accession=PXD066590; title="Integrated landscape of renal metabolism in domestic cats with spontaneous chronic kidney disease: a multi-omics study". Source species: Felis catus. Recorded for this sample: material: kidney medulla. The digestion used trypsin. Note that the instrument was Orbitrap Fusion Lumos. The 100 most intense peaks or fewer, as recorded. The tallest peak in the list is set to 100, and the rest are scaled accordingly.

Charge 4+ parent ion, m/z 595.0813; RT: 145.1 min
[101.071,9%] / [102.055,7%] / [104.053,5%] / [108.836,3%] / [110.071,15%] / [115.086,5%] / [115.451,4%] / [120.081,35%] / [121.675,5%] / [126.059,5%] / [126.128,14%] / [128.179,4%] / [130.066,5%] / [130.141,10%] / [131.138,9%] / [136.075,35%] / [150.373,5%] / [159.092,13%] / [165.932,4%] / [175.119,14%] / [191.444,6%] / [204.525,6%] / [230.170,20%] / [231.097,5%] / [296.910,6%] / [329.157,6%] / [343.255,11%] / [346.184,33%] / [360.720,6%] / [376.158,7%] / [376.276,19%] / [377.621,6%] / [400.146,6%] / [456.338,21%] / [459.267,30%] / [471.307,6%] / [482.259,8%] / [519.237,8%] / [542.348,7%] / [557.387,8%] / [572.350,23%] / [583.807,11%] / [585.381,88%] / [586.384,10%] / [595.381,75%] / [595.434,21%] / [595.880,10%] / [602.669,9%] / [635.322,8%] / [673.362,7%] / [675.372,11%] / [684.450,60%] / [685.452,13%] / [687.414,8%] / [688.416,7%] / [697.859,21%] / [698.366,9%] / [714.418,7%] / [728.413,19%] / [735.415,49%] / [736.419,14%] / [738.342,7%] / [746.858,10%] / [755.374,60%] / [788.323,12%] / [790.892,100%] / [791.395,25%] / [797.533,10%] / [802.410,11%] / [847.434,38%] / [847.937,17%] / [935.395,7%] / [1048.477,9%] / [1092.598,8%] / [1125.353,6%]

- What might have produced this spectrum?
  (tmt)-LLEVLADLDRAHEELQQR (99%)

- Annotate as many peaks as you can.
  * 790.892 = y13(2+)
* 585.381 = b3
* 755.374 = y12(2+)
* 684.450 = b4
* 847.434 = y14(2+)
* 791.395 = y13(2+) M+1
* 456.338 = b2
* 697.859 = y11(2+)
* 230.170 = intact tag
* 847.937 = y14(2+) M+1
* 110.071 = imm(H)
* 175.119 = y1
* 126.128 = reporter ion
* 685.452 = b4 M+1
* 583.807 = y9(2+)
* 343.255 = b1
* 802.410 = y6
* 130.141 = reporter ion
* 746.858 = y12-17(2+)
* 586.384 = b3 M+1
* 797.533 = b5
* 131.138 = reporter ion
* 698.366 = y11(2+) M+1
* 101.071 = imm(Q)
* 557.387 = a3
* 102.055 = imm(E)
* 673.362 = y5

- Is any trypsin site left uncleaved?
  It contains 1, located after R10.

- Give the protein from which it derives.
  RAS protein activator like 1 (RASAL1, A0ABI7ZZK6), residues 803 to 820.